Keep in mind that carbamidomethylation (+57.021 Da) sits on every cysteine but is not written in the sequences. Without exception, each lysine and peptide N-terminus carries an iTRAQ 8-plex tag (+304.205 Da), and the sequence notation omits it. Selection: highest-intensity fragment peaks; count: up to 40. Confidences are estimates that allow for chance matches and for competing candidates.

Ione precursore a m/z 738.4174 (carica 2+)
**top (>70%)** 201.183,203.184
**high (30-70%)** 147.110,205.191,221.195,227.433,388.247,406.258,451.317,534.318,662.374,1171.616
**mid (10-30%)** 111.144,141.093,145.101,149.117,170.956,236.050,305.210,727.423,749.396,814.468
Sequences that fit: {"TQQSFEK": "98%"}
Modifications: only the fixed ones; Monoisotopic mass: 1474.8241 Da; Bond coverage: 5 of 6
Interpreted peaks:
ion	m/z
y1	451.317
y3	727.423
y4	814.468
b1	406.258
b2	534.318
b3	662.374
b4	749.396
cleaved tag	305.210

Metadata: The analysed material came from Capra hircus. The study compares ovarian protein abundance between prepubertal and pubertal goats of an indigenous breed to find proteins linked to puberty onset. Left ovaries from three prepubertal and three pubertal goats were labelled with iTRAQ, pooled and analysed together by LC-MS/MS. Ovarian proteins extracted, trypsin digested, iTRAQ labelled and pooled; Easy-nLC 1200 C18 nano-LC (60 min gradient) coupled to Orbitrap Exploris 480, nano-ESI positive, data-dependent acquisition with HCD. Peptides were generated by digestion with trypsin.